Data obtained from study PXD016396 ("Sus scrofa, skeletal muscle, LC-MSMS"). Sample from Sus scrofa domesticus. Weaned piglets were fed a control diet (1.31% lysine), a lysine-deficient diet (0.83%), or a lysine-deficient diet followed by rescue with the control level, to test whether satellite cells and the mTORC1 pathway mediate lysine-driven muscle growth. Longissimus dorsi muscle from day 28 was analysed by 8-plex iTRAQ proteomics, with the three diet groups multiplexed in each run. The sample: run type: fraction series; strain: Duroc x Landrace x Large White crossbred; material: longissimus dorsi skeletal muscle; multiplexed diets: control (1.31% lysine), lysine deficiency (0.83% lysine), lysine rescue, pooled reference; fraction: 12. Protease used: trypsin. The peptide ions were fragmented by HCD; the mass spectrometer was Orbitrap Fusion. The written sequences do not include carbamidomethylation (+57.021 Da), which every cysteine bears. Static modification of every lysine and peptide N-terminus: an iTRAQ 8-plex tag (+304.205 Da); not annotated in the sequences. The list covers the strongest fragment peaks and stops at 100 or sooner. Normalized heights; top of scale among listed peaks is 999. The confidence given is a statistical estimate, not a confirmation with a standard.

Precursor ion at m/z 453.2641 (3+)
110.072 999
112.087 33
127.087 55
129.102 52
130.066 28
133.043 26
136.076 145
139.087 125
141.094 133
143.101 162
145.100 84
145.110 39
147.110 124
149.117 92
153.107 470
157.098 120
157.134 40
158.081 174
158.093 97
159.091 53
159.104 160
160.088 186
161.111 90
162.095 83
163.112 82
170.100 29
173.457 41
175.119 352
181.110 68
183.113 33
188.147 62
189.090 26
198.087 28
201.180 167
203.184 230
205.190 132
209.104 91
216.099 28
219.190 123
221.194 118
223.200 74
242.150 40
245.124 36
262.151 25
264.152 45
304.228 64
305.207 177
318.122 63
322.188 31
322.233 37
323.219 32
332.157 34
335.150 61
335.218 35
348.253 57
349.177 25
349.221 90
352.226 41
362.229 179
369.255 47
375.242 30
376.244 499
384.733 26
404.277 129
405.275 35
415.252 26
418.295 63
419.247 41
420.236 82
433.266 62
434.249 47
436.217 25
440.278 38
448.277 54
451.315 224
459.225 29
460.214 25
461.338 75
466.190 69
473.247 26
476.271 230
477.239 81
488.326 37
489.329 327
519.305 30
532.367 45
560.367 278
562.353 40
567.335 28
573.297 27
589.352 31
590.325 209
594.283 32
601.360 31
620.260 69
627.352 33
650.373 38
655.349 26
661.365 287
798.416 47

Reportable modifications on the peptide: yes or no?
None to report.

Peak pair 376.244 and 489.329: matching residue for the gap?
Observed 113.085, residue mass 113.084, matched to leucine or isoleucine (L/I).

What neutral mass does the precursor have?
1356.770 Da, found by subtracting 1.00728 from the m/z and multiplying the difference by 3.

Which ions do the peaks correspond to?
ion	m/z
y1	175.119
y2	262.151
y3	349.177
y4	477.239
y5	590.325
y6	661.365
y7	798.416
b1	376.244
b2	489.329
b3	560.367
b4(2+)	349.221
b5(2+)	384.733
y1-NH3	158.093
y2-NH3	245.124
y3-NH3	332.157
y4-H2O	459.225
y4-NH3	460.214
y5-NH3	573.297
a1	348.253
a2	461.338
a3	532.367
immonium H	110.072
immonium R-NH3	112.087

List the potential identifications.
ALAHALQSSR
Assignment confidence: 0.99

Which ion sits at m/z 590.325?
Ion y5 is the peak at m/z 590.325: the last 5 residues (LQSSR), charge 1+.